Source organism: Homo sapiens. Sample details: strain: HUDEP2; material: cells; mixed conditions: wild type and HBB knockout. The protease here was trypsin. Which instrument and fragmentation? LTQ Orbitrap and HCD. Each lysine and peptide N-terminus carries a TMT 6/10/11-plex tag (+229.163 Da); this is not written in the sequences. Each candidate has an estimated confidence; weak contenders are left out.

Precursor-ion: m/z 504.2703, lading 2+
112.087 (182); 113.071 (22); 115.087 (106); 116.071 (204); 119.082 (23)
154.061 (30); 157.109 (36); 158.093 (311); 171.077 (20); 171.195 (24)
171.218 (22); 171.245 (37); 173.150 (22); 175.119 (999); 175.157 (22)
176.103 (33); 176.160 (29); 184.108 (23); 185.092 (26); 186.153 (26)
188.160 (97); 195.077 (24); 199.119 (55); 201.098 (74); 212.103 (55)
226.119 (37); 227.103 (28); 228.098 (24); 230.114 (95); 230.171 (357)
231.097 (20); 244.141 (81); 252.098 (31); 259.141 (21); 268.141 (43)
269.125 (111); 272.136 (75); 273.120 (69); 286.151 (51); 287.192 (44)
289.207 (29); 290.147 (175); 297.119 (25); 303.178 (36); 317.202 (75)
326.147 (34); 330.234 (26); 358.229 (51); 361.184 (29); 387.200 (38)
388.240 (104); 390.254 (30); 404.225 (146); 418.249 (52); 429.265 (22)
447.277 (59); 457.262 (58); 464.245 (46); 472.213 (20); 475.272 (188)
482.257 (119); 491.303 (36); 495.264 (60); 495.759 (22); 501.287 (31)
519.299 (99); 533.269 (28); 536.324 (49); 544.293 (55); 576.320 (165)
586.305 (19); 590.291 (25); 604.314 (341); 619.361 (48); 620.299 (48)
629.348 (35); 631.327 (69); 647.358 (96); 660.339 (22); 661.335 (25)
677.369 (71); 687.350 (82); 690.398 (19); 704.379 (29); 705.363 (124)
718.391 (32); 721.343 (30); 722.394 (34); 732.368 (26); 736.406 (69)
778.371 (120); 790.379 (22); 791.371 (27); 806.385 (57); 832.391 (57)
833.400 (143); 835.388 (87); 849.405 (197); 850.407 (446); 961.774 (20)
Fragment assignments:
mz,ion
175.119,y1
303.178,y2
404.225,y3
533.269,y4
620.299,y5
721.343,y6
287.192,b1
388.240,b2
475.272,b3
604.314,b4
705.363,b5
157.109,y1-H2O
158.093,y1-NH3
286.151,y2-NH3
387.200,y3-NH3
457.262,b3-H2O
586.305,b4-H2O
687.350,b5-H2O
447.277,a3
576.320,a4
677.369,a5
495.264,precursor-H2O++
495.759,precursor-NH3++
112.087,R-NH3 immonium
230.171,intact tag
Possible peptides:
1) GTSETQR (firm, 99%)
PTMs: only the fixed ones; Bonds covered: 6 of 6; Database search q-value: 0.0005; From protein: Zinc finger protein 407 (ZNF407, Q9C0G0); Species: Homo sapiens; Neutral mass: 1006.526 Da; Order not fixed by the main ion series: none